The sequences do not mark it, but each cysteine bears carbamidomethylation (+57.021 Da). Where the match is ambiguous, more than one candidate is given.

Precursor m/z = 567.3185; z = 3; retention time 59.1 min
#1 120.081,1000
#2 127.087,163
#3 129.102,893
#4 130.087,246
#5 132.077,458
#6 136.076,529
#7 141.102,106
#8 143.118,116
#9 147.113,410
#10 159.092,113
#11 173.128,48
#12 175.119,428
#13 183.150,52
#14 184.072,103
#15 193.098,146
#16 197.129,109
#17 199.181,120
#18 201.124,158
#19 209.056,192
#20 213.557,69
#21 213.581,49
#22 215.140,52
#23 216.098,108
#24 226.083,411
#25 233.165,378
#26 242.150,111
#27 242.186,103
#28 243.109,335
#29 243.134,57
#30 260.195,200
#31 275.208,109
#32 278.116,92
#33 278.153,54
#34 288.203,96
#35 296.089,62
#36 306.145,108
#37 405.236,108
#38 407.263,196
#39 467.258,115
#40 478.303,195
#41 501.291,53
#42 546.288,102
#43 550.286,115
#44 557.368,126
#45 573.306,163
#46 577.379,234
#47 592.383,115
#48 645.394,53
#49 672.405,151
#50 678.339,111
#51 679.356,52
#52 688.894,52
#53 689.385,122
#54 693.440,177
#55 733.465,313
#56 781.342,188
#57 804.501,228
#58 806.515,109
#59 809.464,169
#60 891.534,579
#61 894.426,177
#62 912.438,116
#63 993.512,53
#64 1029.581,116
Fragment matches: 120.081 = imm F; 129.102 = y1-18; 136.076 = imm Y; 147.113 = y1; 130.087 = y1-17; 781.342 = b7; 693.440 = y6; 894.426 = b8; 592.383 = y5; 275.208 = y2; 806.515 = y7; 306.145 = TGF internal
Best hit: KDYTSGELLTGFLKK
Conf.: 0.90
Modified residues: none | Formula: C78H126N18O24 | Mass error: +8.5 ppm | Explained intensity: 34% | From protein: Tryptophan--tRNA ligase, cytoplasmic (DPMN_097311, A0A9D4R5M3) | Location: 357-371 | Species: Dreissena polymorpha

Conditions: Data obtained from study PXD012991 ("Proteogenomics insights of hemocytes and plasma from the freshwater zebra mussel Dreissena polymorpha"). Species: Dreissena polymorpha. Digest: trypsin. The instrument was Q Exactive.